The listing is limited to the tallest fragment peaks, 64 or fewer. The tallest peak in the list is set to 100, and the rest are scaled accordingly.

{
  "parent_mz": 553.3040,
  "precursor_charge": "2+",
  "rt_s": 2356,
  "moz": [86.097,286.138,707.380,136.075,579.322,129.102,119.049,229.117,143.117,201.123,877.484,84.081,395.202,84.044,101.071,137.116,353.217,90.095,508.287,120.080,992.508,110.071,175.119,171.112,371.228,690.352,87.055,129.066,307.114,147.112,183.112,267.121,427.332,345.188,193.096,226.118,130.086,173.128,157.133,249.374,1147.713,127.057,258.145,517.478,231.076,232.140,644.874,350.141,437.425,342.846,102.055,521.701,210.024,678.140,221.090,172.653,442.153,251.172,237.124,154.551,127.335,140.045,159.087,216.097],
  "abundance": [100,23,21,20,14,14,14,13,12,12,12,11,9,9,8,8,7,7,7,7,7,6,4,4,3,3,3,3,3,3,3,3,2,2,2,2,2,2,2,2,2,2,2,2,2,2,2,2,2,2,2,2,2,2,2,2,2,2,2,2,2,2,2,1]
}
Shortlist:
* IDGIQAIYGR (prob. 0.99)
Modified residues: none; Calculated monoisotopic mass: 1104.5928 Da; Precursor error: +0.6 ppm; Cleavages seen: 9 of 9; Observed mass: 1104.593 Da
Peaks accounted for: 175.119 [y1], 232.140 [y2], 395.202 [y3], 508.287 [y4], 579.322 [y5], 707.380 [y6], 877.484 [y8], 992.508 [y9], 229.117 [b2], 286.138 [b3], 690.352 [y6-NH3], 201.123 [a2], 258.145 [a3], 143.117 [internal GI-CO], 171.112 [internal GI], 193.096 [internal YG-CO], 221.090 [internal YG], 84.044 [immonium Q-NH3], 86.097 [immonium L/I], 101.071 [immonium Q], 136.075 [immonium Y]

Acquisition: Biological source: Homo sapiens. The sample: strain: MDA-MB-231; material: conditioned medium (secretome); method: SILAC, Q Exactive. Dissociation method: HCD.